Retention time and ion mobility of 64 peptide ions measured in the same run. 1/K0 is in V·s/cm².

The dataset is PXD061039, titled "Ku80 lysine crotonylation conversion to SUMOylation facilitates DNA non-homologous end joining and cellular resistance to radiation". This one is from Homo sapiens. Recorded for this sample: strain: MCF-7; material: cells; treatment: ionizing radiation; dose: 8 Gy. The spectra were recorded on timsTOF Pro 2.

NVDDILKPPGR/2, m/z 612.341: 25.5 min, 1/K0 0.908
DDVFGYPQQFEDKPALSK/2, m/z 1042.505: 46.1 min, 1/K0 1.200
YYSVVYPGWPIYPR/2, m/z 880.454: 69.8 min, 1/K0 1.132
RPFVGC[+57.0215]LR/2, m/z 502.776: 10.2 min, 1/K0 0.861
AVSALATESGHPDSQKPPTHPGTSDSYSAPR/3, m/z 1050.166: 13.0 min, 1/K0 1.101
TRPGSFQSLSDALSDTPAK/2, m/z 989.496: 38.7 min, 1/K0 1.195
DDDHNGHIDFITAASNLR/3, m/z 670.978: 41.9 min, 1/K0 0.891
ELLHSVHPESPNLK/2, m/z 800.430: 17.8 min, 1/K0 1.082
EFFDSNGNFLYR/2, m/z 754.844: 55.1 min, 1/K0 1.028
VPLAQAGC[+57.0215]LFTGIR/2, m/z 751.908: 57.2 min, 1/K0 1.038
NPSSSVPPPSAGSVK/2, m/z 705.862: 9.5 min, 1/K0 0.970
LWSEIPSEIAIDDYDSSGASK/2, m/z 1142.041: 65.5 min, 1/K0 1.254
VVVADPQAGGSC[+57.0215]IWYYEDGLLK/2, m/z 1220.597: 70.4 min, 1/K0 1.305
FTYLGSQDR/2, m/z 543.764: 16.2 min, 1/K0 0.876
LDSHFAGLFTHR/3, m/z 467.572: 31.1 min, 1/K0 0.786
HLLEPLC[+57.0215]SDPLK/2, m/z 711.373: 37.3 min, 1/K0 1.017
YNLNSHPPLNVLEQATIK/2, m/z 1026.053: 49.6 min, 1/K0 1.211
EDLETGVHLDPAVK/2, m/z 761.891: 30.1 min, 1/K0 1.045
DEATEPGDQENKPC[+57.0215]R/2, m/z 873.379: 4.9 min, 1/K0 1.050
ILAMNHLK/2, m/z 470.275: 10.9 min, 1/K0 0.854
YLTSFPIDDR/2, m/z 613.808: 40.4 min, 1/K0 0.937
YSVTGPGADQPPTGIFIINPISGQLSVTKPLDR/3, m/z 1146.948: 78.3 min, 1/K0 1.098
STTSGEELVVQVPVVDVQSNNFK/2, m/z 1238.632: 63.5 min, 1/K0 1.306
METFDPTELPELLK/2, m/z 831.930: 85.4 min, 1/K0 1.137
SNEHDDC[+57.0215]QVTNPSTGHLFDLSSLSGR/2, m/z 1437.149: 46.9 min, 1/K0 1.319
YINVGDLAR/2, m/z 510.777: 30.4 min, 1/K0 0.859
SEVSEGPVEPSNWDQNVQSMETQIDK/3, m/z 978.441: 57.1 min, 1/K0 0.992
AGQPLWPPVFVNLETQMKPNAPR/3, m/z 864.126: 65.1 min, 1/K0 1.062
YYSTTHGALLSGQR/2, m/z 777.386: 11.5 min, 1/K0 1.060
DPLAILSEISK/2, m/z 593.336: 73.2 min, 1/K0 0.892
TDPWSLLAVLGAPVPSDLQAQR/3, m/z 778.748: 87.6 min, 1/K0 0.927
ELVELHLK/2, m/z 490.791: 26.3 min, 1/K0 0.873
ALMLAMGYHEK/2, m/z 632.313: 25.8 min, 1/K0 0.996
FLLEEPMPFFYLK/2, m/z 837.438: 84.3 min, 1/K0 1.106
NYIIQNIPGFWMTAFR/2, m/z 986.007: 84.8 min, 1/K0 1.168
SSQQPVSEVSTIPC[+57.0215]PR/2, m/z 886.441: 27.8 min, 1/K0 1.150
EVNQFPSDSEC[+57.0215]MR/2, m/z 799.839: 19.1 min, 1/K0 1.028
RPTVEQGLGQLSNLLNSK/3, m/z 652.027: 55.3 min, 1/K0 0.874
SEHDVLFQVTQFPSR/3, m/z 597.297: 47.6 min, 1/K0 0.839
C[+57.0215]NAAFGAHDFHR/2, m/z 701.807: 7.4 min, 1/K0 1.018
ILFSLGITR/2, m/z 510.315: 54.2 min, 1/K0 0.874
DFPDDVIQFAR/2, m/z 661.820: 64.8 min, 1/K0 0.944
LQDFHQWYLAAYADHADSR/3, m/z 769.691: 47.4 min, 1/K0 1.018
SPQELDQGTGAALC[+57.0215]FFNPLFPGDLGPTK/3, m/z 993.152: 83.4 min, 1/K0 1.031
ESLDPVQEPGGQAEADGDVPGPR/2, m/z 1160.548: 34.5 min, 1/K0 1.252
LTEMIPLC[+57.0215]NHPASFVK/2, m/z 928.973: 45.4 min, 1/K0 1.170
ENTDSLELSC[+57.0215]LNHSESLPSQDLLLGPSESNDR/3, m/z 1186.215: 63.3 min, 1/K0 1.089
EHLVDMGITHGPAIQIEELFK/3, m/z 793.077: 70.8 min, 1/K0 0.947
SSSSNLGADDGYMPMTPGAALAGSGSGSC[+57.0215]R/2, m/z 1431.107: 49.0 min, 1/K0 1.352
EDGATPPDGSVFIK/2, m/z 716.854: 32.2 min, 1/K0 0.987
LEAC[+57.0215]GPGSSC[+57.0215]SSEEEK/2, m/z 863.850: 6.7 min, 1/K0 1.062
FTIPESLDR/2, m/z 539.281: 37.9 min, 1/K0 0.868
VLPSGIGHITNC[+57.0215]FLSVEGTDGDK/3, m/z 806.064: 59.2 min, 1/K0 0.966
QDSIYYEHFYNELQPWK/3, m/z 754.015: 59.3 min, 1/K0 0.919
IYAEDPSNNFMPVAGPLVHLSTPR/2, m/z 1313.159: 65.7 min, 1/K0 1.336
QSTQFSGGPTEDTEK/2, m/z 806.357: 8.7 min, 1/K0 1.036
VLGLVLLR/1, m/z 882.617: 57.1 min, 1/K0 1.150
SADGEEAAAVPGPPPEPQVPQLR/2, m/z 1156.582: 47.1 min, 1/K0 1.242
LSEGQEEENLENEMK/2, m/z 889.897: 29.1 min, 1/K0 1.108
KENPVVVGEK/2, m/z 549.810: 3.4 min, 1/K0 0.874
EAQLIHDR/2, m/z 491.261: 2.3 min, 1/K0 0.841
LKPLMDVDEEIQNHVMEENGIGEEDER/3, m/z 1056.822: 55.0 min, 1/K0 1.054
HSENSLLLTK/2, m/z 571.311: 10.5 min, 1/K0 0.900
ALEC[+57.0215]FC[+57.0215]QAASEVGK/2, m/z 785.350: 33.3 min, 1/K0 1.036